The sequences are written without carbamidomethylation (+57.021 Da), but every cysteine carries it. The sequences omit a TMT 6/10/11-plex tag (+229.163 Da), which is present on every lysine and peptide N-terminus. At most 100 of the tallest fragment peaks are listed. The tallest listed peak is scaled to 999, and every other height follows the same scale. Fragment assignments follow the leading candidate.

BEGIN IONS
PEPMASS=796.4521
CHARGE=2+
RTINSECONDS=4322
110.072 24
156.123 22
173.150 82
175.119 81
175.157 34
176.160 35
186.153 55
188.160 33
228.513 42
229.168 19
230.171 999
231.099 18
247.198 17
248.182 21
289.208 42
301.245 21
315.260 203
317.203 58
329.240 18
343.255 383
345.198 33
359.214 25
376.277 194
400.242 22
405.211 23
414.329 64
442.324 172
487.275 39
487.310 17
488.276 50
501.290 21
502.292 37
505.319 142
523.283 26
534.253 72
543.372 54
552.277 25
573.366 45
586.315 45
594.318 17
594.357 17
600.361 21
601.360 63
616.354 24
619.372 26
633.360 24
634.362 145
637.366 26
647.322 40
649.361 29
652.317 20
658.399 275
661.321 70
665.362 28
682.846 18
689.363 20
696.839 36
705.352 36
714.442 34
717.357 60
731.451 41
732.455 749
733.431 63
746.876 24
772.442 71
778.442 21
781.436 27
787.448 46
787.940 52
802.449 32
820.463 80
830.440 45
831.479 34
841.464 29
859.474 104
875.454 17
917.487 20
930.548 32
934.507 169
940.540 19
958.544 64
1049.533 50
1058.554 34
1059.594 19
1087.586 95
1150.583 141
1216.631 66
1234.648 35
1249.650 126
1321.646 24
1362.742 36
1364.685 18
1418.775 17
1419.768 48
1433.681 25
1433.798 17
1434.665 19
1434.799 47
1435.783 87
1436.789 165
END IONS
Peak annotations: y1 (376.277), y2 (505.319), y3 (634.362), y4 (733.431), y5 (820.463), y6 (934.507), y7 (1049.533), y8 (1150.583), y9 (1249.650), b1 (343.255), b2 (442.324), b3 (543.372), b4 (658.399), b5 (772.442), b6 (859.474), b7 (958.544), b8 (1087.586), b9 (1216.631), y2-H2O (487.310), y3-H2O (616.354), y5-H2O (802.449), y6-NH3 (917.487), b6-H2O (841.464), b7-H2O (940.540), a1 (315.260), a2 (414.329), a6 (831.479), a7 (930.548), a8 (1059.594), precursor-H2O^2 (787.448), precursor-NH3^2 (787.940), tag ion (230.171)
Sequence: LVTDNSVEEK, probability 0.99
Mods: only the fixed ones | Precursor error: +1.6 ppm | Share of listed intensity explained: 56% | Backbone bonds with an ion: 9 of 9 | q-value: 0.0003

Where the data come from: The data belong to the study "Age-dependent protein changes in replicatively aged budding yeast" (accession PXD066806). Sample origin: Saccharomyces cerevisiae. Sample details: strain: BY4743 (diploid); material: isolated nuclei. The peptides result from digestion with trypsin. Measured on Q Exactive.